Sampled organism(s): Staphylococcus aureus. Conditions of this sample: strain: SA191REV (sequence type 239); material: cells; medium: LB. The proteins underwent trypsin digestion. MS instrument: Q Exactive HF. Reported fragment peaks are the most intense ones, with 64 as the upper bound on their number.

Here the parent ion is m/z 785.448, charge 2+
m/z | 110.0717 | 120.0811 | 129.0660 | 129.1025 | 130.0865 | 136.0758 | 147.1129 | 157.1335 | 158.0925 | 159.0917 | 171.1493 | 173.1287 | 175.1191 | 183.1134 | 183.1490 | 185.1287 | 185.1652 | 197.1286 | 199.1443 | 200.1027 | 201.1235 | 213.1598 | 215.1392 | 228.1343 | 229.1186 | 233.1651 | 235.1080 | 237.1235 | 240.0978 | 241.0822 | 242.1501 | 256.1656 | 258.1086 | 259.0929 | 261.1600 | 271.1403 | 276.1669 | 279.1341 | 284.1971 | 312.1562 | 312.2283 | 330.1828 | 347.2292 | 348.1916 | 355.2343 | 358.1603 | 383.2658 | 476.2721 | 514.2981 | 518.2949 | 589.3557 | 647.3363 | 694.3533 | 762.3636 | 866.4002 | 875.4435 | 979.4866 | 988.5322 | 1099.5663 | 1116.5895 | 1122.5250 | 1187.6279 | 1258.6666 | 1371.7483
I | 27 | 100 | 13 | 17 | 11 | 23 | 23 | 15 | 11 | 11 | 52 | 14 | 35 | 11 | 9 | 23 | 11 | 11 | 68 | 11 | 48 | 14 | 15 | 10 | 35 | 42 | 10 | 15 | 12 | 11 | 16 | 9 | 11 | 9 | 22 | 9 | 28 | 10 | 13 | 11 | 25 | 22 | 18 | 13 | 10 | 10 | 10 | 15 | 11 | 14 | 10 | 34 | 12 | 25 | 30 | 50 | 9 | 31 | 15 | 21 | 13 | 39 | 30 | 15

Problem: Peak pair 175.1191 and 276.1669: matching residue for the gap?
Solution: Subtraction gives 101.0478, which matches the residue mass of threonine (T) (101.0477).

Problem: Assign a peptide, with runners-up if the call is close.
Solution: VVLAAQILDELETR (99%)

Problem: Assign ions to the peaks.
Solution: 199.1443 (b_2) | 171.1493 (a_2) | 875.4435 (y_7) | 1187.6279 (y_10) | 175.1191 (y_1) | 647.3363 (y_5) | 988.5322 (y_8) | 1258.6666 (y_11) | 276.1669 (y_2) | 762.3636 (y_6) | 312.2283 (b_3) | 1116.5895 (y_9) | 1099.5663 (y_9-NH3) | 1371.7483 (y_12) | 518.2949 (y_4) | 284.1971 (int(VLA)) | 158.0925 (y_1-NH3) | 358.1603 (int(LDE)) | 355.2343 (int(QIL)) | 383.2658 (b_4) | 256.1656 (int(LAA)) | 271.1403 (int(AAQ))
Looks chimeric with: ALGFSSDQEIVDLLGDNEYLR [z=3] - 185.1287 (b_2) | 242.1501 (b_3) | 694.3533 (y_5) | 866.4002 (y_7) | 979.4866 (y_8)